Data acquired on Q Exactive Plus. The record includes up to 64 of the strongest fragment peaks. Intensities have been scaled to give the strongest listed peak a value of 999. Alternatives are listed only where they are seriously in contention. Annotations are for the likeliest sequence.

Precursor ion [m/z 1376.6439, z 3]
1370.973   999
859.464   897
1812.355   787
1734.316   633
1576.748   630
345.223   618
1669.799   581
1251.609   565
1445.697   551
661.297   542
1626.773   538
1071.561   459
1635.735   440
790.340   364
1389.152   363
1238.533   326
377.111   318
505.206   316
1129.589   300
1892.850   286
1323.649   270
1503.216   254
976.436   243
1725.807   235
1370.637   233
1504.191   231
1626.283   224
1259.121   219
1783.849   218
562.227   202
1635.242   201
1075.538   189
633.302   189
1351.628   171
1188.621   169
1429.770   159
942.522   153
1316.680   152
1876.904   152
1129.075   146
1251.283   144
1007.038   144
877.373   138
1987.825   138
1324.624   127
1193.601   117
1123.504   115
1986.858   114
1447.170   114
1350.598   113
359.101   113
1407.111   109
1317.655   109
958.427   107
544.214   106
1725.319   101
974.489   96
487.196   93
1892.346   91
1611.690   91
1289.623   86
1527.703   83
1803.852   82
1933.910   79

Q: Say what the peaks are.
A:
y3 +VAR: 345.223
y8: 859.464
y9 +D: 974.489
y10 +T: 1075.538
y11 +L: 1188.621
y12 +Q: 1316.680
y13 +L: 1429.770
y17++: 942.522
y18++ +E: 1007.038
y19++ +E: 1071.561
y20++ +D: 1129.075
y21++ +E: 1193.601
y22++ +M: 1259.121
y23++ +E: 1323.649
y24++ +M: 1389.152
y25++ +I: 1445.697
y26++ +D: 1503.216
y27++ +F: 1576.748
y28++ +V: 1626.283
y29++ +S: 1669.799
y30++ +E: 1734.316
y31++ +V: 1783.849
y32++ +G: 1812.355
y33+++ +K: 1251.283
y34++ +D: 1933.910
y34+++: 1289.623
b3 +C(cam)TD: 377.111
b4 +K: 505.206
b5 +G: 562.227
b6 +V: 661.297
b7 +E: 790.340
b8 +S: 877.373
b9 +V: 976.436
b10 +F: 1123.504
b11 +D: 1238.533
b12 +I: 1351.628
b14 +ME: 1611.690
b28++: 1635.242
b33++: 1892.346
y30-H2O++: 1725.319
y30-NH3++: 1725.807
y32-NH3++: 1803.852
b3-H2O: 359.101
b4-H2O: 487.196
b5-H2O: 544.214
b9-H2O: 958.427
a6: 633.302
parent-H2O+++: 1370.637
parent-NH3+++: 1370.973
y20++ 13C: 1129.589
y33+++ 13C: 1251.609
y28++ 13C: 1626.773
b28++ 13C: 1635.735
b33++ 13C: 1892.850

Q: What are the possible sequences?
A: {"C(cam)TDKGVESVFDIMEMEDEERNALLQLTDSQIADVAR": "high, 99%"}